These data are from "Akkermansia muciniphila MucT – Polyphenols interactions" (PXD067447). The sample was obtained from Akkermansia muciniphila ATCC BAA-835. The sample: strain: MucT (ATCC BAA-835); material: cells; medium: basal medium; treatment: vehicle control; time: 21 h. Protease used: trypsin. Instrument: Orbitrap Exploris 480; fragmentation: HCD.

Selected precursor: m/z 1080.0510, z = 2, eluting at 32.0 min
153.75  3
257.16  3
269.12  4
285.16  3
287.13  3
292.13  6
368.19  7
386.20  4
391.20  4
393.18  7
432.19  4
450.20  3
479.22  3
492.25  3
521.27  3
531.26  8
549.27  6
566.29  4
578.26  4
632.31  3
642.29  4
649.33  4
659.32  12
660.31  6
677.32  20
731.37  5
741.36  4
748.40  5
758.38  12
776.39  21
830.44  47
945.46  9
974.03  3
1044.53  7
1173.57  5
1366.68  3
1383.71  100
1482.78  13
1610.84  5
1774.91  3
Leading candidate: VGGATYQVPLEVDPARSESLA - 0.90
Chemical formula: C94H151N25O33 | Error: -1.5 ppm | Bond coverage: 9 of 20 | Source protein: Small ribosomal subunit protein uS7 (rpsG, B2UMU3) | Protein positions: 81-101 | Protein's organism: Akkermansia muciniphila | Precursor neutral mass: 2158.087 Da | Peptide ends: one end was not made by the enzyme
Peak annotations: 1383.71 -> y13; 830.44 -> y8; 776.39 -> b8; 677.32 -> b7; 1482.78 -> y14; 758.38 -> b8-H2O; 659.32 -> b7-H2O; 945.46 -> y9; 531.26 -> b6-H2O; 368.19 -> b5-H2O; 1044.53 -> y10; 393.18 -> int TYQ; 549.27 -> b6; 292.13 -> int YQ; 748.40 -> a8; 1610.84 -> y15; 1173.57 -> y11; 649.33 -> a7; 391.20 -> int YQV; 386.20 -> b5; 492.25 -> int TYQV; 521.27 -> a6; 287.13 -> int GGAT; 285.16 -> b4; 257.16 -> a4; 1366.68 -> y13-NH3